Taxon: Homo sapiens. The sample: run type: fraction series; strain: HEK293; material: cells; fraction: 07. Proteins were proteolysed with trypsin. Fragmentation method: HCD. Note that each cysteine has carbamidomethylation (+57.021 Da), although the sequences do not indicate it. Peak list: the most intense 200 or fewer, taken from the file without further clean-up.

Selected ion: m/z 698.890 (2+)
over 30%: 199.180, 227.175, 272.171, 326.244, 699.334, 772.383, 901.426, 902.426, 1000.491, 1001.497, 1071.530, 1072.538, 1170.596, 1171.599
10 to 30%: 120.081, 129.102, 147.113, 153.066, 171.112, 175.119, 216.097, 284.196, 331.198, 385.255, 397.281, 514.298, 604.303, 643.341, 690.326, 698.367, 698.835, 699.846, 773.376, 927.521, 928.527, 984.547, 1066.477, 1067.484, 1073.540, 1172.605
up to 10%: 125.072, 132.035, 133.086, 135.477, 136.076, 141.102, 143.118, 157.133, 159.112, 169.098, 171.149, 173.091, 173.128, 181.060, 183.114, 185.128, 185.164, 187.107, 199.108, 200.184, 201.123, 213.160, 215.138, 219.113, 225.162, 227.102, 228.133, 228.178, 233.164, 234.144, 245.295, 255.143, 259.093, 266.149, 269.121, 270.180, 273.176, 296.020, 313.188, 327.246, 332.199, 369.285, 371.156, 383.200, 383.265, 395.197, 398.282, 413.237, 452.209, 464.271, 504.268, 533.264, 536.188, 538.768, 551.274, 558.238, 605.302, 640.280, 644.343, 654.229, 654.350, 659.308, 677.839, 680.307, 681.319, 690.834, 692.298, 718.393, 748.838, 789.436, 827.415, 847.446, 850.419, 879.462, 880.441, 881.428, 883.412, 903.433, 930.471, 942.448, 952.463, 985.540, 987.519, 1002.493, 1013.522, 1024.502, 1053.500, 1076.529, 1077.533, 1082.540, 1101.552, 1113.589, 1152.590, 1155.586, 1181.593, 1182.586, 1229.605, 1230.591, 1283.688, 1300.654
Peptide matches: {"LIVAVEQ(deam)EEIPR": 0.99}
Modifications: deamidation on Q7; Elemental formula: C62H105N15O21; Monoisotopic mass: 1395.7609 Da; Protein match: L-2-hydroxyglutarate dehydrogenase, mitochondrial (L2HGDH, Q9H9P8); Measured neutral mass: 1395.765 Da
Explained peaks:
143.118: int VA-CO
171.112: int VA
175.119: y1
185.164: int IV-CO
199.180: a2
200.184: a2 iso1
213.160: int IV
227.175: b2
228.178: b2 iso1
255.143: y2-NH3
259.093: int EQ(deam)
270.180: int VAV
272.171: y2
273.176: y2 iso1
284.196: int IVA
326.244: b3
327.246: b3 iso1
369.285: a4
383.265: int IVAV
385.255: y3
397.281: b4
398.282: b4 iso1
514.298: y4
643.341: y5
644.343: y5 iso1
772.383: y6
883.412: y7-H2O
901.426: y7
902.426: y7 iso1
903.433: y7 iso2
1000.491: y8
1001.497: y8 iso1
1002.493: y8 iso2
1071.530: y9
1072.538: y9 iso1
1073.540: y9 iso2
1152.590: y10-H2O
1170.596: y10
1171.599: y10 iso1
1172.605: y10 iso2
1283.688: y11